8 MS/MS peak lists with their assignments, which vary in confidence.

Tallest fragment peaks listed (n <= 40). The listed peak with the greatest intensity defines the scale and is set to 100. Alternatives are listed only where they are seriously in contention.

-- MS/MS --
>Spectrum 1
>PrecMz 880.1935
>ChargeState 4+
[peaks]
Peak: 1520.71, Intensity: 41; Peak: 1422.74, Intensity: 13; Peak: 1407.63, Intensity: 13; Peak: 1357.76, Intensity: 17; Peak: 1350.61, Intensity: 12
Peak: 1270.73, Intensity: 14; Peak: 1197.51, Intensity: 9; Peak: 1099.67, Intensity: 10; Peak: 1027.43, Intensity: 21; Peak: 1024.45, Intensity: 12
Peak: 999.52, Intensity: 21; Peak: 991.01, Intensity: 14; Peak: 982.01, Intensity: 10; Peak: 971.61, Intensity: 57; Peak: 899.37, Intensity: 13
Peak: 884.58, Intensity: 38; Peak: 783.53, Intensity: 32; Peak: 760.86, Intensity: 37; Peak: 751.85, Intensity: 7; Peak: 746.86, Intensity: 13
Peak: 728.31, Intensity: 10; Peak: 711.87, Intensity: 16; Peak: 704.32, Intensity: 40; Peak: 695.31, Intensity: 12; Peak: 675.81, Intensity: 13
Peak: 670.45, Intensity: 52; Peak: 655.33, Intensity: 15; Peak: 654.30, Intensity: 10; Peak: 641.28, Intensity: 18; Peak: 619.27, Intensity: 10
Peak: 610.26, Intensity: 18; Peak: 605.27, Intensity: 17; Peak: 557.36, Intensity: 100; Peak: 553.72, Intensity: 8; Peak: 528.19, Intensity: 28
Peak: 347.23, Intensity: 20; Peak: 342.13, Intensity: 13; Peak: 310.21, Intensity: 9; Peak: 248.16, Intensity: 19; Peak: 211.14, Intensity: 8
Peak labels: {"248.16": "y2", "347.23": "y3", "557.36": "y5", "670.45": "y6", "783.53": "y7", "884.58": "y8", "971.61": "y9", "1099.67": "y10", "1270.73": "y12", "1357.76": "y13", "999.52": "y19++", "619.27": "b11++", "1350.61": "b12", "675.81": "b12++", "1407.63": "b13", "704.32": "b13++", "1520.71": "b14", "760.86": "b14++", "1024.45": "b19++", "991.01": "y19-NH3++", "654.30": "b6-H3PO4", "553.72": "b10-H2O++", "610.26": "b11-H2O++", "655.33": "b13-H3PO4++", "695.31": "b13-H2O++", "1422.74": "b14-H3PO4", "711.87": "b14-H3PO4++", "751.85": "b14-H2O++", "211.14": "int. IP", "310.21": "int. PIV", "342.13": "int. PED", "528.19": "int. PEDGE", "641.28": "int. PEDGEL"}
Top hit: TSHKMS(ph)PTSSIIGIPEDGELSGNQSTILPIVTK [low, 60%] / TS(ph)HKMSPTSSIIGIPEDGELSGNQSTILPIVTK [very low, 10%] / TSHKMSPTS(ph)SIIGIPEDGELSGNQSTILPIVTK [very low, 10%] / TSHKMSPTSS(ph)IIGIPEDGELSGNQSTILPIVTK [very low, 10%]
Positional isomers that this scan does not fully resolve.

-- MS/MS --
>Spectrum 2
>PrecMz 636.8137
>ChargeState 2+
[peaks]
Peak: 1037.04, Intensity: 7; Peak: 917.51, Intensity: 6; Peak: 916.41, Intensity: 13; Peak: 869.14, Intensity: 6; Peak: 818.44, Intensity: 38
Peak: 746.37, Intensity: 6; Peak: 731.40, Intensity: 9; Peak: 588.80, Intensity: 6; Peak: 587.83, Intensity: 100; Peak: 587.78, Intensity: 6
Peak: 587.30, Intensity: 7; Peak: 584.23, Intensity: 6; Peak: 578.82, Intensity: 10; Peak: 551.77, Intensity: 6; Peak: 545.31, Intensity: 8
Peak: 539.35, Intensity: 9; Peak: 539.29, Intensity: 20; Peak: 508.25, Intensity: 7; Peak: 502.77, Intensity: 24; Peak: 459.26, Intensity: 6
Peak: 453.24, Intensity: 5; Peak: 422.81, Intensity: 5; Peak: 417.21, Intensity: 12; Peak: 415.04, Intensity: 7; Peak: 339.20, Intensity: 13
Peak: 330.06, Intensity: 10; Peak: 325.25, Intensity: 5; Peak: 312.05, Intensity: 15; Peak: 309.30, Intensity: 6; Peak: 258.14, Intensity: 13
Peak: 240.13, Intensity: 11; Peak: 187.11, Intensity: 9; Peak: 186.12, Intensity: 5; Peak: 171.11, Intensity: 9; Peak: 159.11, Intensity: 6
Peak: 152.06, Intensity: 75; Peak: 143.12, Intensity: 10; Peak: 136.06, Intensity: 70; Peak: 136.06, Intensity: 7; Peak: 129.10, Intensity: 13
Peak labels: {"916.41": "y9", "508.25": "y10++", "551.77": "y11++", "171.11": "b2", "258.14": "b3", "129.10": "y1-H2O", "417.21": "y5-H3PO4", "545.31": "y6-H3PO4", "731.40": "y8-H3PO4", "818.44": "y9-H3PO4", "917.51": "y10-H3PO4", "459.26": "y10-H3PO4++", "502.77": "y11-H3PO4++", "240.13": "b3-H2O", "339.20": "b4-H2O", "143.12": "a2", "587.83": "parent-H3PO4++", "159.11": "int. SV-CO", "187.11": "int. SV"}
Top hit: GLSVSSVKSGGS(ph)K [medium, 65%] / GLSVSSVKS(ph)GGSK [very low, 30%]
Positional isomers that this scan does not fully resolve.

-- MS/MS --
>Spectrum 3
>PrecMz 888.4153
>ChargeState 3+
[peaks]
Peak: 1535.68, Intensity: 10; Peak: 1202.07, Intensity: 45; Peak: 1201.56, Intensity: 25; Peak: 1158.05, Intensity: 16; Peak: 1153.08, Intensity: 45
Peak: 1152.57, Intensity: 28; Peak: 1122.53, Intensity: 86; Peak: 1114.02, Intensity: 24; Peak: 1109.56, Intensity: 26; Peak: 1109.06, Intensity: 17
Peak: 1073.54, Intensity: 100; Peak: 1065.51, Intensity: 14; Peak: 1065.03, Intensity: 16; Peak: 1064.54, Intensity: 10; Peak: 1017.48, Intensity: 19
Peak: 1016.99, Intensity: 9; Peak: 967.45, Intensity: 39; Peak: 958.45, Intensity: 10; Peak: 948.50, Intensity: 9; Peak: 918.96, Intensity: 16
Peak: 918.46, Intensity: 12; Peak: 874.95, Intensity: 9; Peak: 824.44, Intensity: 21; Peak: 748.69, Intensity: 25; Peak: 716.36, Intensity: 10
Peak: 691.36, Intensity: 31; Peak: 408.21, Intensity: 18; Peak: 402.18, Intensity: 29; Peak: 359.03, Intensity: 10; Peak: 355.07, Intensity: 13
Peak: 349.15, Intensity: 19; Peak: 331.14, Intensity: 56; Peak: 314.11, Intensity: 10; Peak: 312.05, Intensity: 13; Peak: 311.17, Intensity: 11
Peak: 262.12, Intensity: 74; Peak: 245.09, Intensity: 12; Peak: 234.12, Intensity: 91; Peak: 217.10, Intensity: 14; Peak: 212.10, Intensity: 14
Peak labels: none made
Top hit: unknown

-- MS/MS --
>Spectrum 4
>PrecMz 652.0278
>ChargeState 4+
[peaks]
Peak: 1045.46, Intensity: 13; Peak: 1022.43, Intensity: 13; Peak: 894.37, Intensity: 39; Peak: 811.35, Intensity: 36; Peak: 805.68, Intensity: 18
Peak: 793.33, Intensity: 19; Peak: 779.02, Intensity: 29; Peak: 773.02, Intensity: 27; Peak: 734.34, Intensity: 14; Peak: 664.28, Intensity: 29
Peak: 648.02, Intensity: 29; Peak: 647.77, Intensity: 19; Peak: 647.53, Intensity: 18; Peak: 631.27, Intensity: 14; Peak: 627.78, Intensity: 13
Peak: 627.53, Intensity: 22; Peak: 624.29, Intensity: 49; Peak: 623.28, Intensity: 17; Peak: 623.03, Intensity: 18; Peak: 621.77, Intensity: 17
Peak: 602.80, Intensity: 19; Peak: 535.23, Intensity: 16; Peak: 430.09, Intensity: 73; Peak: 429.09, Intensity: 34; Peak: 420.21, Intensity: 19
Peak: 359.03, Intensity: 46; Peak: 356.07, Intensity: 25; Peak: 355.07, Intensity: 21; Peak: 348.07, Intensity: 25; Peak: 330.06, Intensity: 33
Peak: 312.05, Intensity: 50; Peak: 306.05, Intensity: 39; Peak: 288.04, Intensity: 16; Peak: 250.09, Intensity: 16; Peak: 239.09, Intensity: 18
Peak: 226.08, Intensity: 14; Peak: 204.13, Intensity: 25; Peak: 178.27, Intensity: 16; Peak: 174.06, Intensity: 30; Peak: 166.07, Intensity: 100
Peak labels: {"204.13": "y2", "420.21": "y4", "535.23": "y5", "664.28": "y6", "894.37": "y8", "1022.43": "y9", "624.29": "y11++", "811.35": "y21+++", "174.06": "b1", "631.27": "b5", "627.53": "parent-H3PO4++++", "647.53": "parent-H2O++++", "647.77": "parent-NH3++++", "627.78": "parent-H3PO4++++ iso1", "648.02": "parent-NH3++++ iso1"}
Top hit: (ac)-MDDKVSEKESS(ph)PKQTEEDSEGK [medium, 70%] / (ac)-MDDKVSEKES(ph)SPKQTEEDSEGK [very low, 15%] / (ac)-MDDKVS(ph)EKESSPKQTEEDSEGK [very low, 15%]
Positional isomers that this scan does not fully resolve.

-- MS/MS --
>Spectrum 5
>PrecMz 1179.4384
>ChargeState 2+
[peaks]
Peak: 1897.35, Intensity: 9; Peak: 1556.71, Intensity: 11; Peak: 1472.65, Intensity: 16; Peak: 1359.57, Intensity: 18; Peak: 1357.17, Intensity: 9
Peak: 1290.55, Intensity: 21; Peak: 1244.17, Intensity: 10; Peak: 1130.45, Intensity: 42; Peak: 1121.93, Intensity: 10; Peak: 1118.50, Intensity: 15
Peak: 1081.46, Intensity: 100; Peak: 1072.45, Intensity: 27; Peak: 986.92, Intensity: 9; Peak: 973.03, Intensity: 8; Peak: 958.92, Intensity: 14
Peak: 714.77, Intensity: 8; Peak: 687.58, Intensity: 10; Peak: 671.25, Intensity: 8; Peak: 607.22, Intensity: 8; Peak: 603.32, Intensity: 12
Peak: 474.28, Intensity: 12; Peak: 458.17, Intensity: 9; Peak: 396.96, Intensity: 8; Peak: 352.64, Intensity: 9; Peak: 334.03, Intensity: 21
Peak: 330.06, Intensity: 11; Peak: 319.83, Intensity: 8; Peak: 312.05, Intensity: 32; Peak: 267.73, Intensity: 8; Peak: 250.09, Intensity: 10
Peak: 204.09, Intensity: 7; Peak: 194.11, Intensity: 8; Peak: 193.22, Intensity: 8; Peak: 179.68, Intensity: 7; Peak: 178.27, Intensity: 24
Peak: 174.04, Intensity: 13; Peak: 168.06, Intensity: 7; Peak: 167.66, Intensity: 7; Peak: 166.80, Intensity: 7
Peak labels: none made
Top hit: none found

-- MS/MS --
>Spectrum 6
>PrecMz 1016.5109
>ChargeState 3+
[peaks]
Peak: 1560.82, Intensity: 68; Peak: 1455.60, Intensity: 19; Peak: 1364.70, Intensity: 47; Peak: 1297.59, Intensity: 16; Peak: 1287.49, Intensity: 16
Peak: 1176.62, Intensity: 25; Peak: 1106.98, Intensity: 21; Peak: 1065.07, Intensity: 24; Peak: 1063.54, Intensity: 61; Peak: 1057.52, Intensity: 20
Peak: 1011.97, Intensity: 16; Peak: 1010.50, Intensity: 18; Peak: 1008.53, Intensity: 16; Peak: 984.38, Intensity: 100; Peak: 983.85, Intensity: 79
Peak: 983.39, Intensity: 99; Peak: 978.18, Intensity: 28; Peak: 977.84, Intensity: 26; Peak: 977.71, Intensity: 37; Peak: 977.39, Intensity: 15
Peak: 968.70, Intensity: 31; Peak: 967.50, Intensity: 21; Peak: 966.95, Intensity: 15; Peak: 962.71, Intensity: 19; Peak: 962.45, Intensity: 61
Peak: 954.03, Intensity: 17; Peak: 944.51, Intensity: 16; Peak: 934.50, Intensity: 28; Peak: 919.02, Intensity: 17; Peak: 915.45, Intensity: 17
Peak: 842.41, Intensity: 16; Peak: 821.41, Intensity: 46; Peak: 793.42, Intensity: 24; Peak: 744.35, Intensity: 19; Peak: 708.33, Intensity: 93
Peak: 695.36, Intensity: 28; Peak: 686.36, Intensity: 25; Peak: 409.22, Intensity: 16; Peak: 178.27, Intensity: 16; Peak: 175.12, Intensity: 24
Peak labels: none made
Top hit: unidentified

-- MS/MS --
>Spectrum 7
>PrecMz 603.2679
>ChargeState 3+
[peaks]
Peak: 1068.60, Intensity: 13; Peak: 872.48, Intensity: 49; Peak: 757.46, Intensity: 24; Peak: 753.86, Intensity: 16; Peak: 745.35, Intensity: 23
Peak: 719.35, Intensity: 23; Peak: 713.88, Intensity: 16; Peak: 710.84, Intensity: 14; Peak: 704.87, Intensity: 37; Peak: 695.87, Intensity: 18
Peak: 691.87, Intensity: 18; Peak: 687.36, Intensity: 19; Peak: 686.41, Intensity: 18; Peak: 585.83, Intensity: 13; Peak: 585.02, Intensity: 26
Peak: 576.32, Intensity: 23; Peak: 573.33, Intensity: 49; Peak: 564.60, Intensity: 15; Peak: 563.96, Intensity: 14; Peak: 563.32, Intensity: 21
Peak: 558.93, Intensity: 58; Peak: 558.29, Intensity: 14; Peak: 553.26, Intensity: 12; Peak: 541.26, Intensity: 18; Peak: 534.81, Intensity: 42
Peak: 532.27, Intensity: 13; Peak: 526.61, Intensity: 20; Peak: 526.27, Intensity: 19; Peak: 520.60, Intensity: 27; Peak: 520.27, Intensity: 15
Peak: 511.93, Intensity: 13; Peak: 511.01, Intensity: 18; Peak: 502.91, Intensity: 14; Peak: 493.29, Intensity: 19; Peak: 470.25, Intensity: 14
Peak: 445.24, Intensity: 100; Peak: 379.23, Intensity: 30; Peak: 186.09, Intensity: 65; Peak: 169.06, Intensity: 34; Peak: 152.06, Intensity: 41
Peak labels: {"445.24": "y4", "573.33": "y5", "686.41": "y6", "757.46": "y7", "379.23": "y7++", "872.48": "y8", "493.29": "y9++", "186.09": "b2", "1068.60": "y10-H3PO4", "534.81": "y10-H3PO4++", "719.35": "y13-H3PO4++", "169.06": "b2-NH3"}
Top hit: ANSS(ph)TTT(ph)LDAIKPNSK [low, 55%] / ANSST(ph)TT(ph)LDAIKPNSK [very low, 20%] / ANS(ph)STTT(ph)LDAIKPNSK [very low, 5%] / ANSS(ph)T(ph)TTLDAIKPNSK [very low, 5%] / something unlisted [very low, 15%]
Positional isomers that this scan does not fully resolve.

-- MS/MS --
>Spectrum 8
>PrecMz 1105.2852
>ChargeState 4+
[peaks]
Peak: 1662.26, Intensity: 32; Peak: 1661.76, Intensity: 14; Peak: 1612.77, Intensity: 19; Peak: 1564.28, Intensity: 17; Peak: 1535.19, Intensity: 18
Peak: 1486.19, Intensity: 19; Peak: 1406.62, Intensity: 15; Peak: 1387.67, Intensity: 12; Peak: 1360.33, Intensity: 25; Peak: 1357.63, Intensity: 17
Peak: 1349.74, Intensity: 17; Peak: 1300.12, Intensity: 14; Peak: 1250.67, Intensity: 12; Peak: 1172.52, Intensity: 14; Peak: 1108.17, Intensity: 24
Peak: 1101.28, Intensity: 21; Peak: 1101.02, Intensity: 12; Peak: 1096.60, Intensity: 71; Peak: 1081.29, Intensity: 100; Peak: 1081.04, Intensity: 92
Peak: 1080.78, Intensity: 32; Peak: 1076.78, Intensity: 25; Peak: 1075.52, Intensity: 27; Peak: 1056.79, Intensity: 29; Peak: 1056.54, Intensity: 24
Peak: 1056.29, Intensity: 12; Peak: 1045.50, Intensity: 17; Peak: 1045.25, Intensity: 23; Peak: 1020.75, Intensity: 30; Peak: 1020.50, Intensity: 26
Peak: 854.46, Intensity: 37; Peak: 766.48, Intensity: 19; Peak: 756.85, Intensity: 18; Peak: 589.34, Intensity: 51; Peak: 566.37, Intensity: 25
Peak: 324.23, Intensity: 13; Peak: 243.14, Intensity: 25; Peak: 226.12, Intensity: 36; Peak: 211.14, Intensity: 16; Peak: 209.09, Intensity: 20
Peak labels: none made
Top hit: none found

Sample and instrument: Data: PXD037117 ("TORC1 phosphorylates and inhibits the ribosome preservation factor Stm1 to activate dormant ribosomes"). The study covers Saccharomyces cerevisiae and Homo sapiens. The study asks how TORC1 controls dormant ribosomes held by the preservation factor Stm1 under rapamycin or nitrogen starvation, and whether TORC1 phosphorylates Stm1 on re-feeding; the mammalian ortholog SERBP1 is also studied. Note that the instrument was Orbitrap Fusion Lumos.